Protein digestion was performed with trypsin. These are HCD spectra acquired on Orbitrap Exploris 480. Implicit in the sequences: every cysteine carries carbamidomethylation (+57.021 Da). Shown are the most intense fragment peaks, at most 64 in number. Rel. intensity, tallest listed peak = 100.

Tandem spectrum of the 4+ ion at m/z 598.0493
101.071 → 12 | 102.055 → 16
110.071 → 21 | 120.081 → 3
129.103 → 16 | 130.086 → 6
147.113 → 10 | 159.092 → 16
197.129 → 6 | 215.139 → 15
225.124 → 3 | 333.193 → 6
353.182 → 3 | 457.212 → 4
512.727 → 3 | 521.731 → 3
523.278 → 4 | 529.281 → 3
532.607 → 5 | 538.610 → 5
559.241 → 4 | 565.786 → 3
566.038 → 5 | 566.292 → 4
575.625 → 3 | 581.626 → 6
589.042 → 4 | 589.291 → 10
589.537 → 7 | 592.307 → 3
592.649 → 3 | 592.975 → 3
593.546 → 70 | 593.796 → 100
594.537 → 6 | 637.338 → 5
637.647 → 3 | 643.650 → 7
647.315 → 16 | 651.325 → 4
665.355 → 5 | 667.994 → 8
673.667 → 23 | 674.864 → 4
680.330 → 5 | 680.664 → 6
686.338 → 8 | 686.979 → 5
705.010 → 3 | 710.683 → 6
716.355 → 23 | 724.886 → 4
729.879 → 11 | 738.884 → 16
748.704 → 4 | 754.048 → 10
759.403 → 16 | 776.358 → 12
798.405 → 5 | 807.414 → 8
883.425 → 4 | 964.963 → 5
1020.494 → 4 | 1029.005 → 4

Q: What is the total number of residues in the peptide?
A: A total of 19 residues.

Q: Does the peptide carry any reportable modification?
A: No, nothing to report.

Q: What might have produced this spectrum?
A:
* ELQPRPFPRPEEHEGEQWK	99%

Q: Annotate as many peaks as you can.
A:
593.796 → precursor-NH3^4
593.546 → precursor-H2O^4
673.667 → y(16)^3
716.355 → y(17)^3
110.071 → imm(H)
159.092 → imm(W)
738.884 → b(12)^2
647.315 → y(5)
102.055 → a(1)
129.103 → y(1)-H2O
215.139 → a(2)
776.358 → y(6)
101.071 → imm(Q)
729.879 → b(12)-H2O^2
147.113 → y(1)
754.048 → y(18)^3
807.414 → b(13)^2
686.338 → b(17)^3
643.650 → b(16)^3
130.086 → y(1)-NH3
333.193 → y(2)
581.626 → b(14)^3
566.038 → y(18)^4 iso1
538.610 → b(13)^3
798.405 → b(13)-H2O^2
665.355 → b(11)-H2O^2
964.963 → b(16)^2
566.292 → y(18)^4 iso2
457.212 → y(7)^2
1029.005 → b(17)^2
883.425 → y(14)^2
521.731 → y(8)^2
120.081 → imm(F)
225.124 → b(2)-H2O
353.182 → b(3)-H2O
565.786 → y(18)^4
512.727 → y(8)-H2O^2